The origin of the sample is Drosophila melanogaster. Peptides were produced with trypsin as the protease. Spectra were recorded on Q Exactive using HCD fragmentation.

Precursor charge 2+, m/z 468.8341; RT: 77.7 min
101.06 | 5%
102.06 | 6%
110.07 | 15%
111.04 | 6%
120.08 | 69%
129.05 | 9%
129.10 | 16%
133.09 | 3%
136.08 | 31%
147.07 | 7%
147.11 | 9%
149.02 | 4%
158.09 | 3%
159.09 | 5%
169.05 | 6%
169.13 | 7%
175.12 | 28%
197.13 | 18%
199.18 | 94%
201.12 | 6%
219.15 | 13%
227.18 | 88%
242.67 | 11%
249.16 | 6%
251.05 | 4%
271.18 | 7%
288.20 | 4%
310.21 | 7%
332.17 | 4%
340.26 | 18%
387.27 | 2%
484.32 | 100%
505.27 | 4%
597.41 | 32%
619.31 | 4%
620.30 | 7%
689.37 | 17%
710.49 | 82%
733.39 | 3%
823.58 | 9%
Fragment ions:
  175.12 y1 +R
  288.20 y2 +L
  387.27 y3 +V
  484.32 y4 +P
  242.67 y4++
  597.41 y5 +I
  710.49 y6 +L
  823.58 y7 +L
  227.18 b2 +LL
  340.26 b3 +L
  158.09 y1-NH3
  271.18 y2-NH3
  199.18 a2
  169.13 int. PV-CO
  197.13 int. PV
  310.21 int. IPV
First choice: LLLIPVLR (99%)
PTMs: none | Matched intensity: 66% | Bonds covered: 7 of 7 | Source protein: Integrator complex subunit 7 (defl, Q9VT41) | Location: 197-204 | Protein's organism: Drosophila melanogaster | Residues the ladder does not order: none